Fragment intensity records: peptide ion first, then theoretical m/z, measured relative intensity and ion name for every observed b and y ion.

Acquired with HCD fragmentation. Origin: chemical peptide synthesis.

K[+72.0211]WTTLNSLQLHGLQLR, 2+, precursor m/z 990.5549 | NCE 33
175.119/0.238 = y(1)
288.203/0.083 = y(2)
387.203/0.544 = b(2)
416.262/0.201 = y(3)
488.250/0.357 = b(3)
529.346/0.090 = y(4)
586.367/0.600 = y(5)
589.298/0.054 = b(4)
696.410/0.054 = y(12)^2+
702.382/0.059 = b(5)
723.426/0.580 = y(6)
746.933/0.063 = y(13)^2+
797.457/0.109 = y(14)^2+
836.510/0.339 = y(7)
964.569/0.485 = y(8)
1077.653/0.365 = y(9)
1164.685/0.584 = y(10)
1278.728/1.000 = y(11)
1391.812/0.448 = y(12)
1492.859/0.466 = y(13)
1593.907/0.659 = y(14)

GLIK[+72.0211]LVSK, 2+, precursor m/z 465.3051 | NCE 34
147.113/0.175 = y(1)
171.113/0.289 = b(2)
234.145/0.506 = y(2)
284.197/0.039 = b(3)
323.710/0.023 = y(5)^2+
333.213/0.390 = y(3)
380.252/0.201 = y(6)^2+
436.794/0.009 = y(7)^2+
446.297/0.471 = y(4)
484.313/0.067 = b(4)
597.397/0.021 = b(5)
646.413/1.000 = y(5)
759.497/0.656 = y(6)
783.497/0.009 = b(7)

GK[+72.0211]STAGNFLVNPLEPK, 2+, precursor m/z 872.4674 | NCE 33
147.113/0.211 = y(1)
244.166/1.000 = y(2)
258.145/0.724 = b(2)
345.177/0.284 = b(3)
373.208/0.104 = y(3)
418.201/0.074 = b(8)^2+
517.262/0.022 = b(5)
583.345/0.882 = y(5)
614.340/0.063 = y(11)^2+
688.326/0.028 = b(7)
697.388/0.464 = y(6)
750.888/0.051 = b(14)^2+
796.456/0.302 = y(7)
835.394/0.024 = b(8)
909.540/0.288 = y(8)
1047.547/0.024 = b(10)
1056.609/0.270 = y(9)
1161.590/0.029 = b(11)
1170.652/0.136 = y(10)
1227.673/0.559 = y(11)
1298.710/0.251 = y(12)
1399.758/0.148 = y(13)
1486.790/0.255 = y(14)
1500.769/0.035 = b(14)